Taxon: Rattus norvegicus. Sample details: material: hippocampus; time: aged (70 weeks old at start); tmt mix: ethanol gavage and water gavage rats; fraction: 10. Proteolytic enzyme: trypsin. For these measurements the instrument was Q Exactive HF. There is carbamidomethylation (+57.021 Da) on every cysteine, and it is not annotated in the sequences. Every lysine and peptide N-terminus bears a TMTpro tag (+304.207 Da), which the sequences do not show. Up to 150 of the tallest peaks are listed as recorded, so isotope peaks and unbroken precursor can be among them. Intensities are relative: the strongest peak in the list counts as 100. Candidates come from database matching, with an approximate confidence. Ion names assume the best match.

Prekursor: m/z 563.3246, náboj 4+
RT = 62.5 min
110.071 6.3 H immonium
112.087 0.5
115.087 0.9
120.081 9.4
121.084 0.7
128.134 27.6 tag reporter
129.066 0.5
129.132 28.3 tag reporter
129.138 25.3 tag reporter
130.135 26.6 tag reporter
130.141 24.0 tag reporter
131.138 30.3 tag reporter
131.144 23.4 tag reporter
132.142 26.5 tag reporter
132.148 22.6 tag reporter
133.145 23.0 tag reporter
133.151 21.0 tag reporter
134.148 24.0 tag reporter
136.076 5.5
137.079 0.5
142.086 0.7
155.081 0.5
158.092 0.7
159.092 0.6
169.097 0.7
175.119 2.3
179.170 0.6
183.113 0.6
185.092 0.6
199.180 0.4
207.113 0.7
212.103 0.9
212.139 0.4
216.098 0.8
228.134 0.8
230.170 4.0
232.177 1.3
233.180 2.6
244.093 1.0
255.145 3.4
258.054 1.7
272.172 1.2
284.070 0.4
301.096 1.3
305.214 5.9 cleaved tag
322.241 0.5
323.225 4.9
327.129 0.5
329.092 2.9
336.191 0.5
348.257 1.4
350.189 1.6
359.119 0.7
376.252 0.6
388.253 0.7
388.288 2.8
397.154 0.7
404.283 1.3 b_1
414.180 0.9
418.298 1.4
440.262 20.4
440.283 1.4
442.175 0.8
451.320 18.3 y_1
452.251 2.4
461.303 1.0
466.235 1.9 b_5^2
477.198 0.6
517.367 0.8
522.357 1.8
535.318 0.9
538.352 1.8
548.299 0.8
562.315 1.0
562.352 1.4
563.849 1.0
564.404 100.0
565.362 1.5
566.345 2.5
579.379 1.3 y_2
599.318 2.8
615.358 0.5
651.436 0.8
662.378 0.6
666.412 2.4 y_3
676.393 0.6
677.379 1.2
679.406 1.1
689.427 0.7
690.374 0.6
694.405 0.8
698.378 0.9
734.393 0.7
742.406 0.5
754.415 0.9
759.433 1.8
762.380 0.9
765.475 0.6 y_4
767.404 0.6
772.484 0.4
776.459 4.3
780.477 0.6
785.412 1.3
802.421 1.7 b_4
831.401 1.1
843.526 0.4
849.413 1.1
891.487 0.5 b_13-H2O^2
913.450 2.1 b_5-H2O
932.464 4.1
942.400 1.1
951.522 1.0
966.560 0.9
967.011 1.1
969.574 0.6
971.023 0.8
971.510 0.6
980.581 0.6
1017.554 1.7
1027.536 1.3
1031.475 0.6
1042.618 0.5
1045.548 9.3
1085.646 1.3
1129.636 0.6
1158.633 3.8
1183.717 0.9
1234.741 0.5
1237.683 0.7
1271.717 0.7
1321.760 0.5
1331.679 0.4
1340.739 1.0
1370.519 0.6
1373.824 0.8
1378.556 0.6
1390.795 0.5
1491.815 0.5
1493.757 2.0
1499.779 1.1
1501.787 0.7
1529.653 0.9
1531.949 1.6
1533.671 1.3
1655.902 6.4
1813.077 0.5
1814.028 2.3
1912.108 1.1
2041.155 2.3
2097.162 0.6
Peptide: VCHTELLLSQVSQK (0.99)
Modified residues: only the fixed ones | Calculated monoisotopic mass: 2249.2699 Da | Precursor error: -0.3 ppm | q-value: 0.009 | Protein match: Hamartin (Tsc1, Q9Z136) | Position in protein: 821-834 | Taxon: Rattus norvegicus | Precursor neutral mass: 2249.269 Da | Residues whose order the peaks leave open: C2-T4, L6-Q10